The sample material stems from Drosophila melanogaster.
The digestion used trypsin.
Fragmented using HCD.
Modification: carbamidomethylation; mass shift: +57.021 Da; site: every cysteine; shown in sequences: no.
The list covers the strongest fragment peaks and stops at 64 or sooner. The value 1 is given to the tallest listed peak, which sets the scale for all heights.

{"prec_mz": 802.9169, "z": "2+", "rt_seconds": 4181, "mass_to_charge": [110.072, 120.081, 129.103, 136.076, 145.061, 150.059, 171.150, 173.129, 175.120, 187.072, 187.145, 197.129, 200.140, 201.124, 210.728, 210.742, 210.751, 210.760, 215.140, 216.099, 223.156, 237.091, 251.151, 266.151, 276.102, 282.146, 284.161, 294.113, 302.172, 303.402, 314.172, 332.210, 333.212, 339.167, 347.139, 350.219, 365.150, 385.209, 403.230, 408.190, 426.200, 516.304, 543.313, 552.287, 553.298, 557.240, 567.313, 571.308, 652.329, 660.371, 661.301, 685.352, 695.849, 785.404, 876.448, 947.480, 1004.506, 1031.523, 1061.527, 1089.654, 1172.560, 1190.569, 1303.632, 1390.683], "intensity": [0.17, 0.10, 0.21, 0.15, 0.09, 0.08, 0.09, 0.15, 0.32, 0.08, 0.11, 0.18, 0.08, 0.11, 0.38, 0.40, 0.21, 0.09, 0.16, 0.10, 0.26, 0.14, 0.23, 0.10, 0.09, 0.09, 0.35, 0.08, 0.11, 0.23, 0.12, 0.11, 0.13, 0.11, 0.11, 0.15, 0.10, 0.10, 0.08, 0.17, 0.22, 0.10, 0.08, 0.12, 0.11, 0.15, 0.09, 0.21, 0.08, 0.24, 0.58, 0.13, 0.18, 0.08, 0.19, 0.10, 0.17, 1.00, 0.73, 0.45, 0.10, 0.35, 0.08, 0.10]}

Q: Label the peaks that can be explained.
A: 175.120 is y(1) | 403.230 is y(3) | 660.371 is y(5) | 876.448 is y(7) | 947.480 is y(8) | 1004.506 is y(9) | 1061.527 is y(10) | 1190.569 is y(11) | 652.329 is y(12)++ | 1390.683 is y(13) | 695.849 is y(13)++ | 215.140 is b(2) | 302.172 is b(3) | 1172.560 is y(11)-H2O | 197.129 is b(2)-H2O | 284.161 is b(3)-H2O | 187.145 is a(2)

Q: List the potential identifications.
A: LTSLEGGATDKELDR
How sure: firm
Competing matches: none close

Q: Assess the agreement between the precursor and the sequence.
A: Calc. m/z 802.9099, error +8.7 ppm.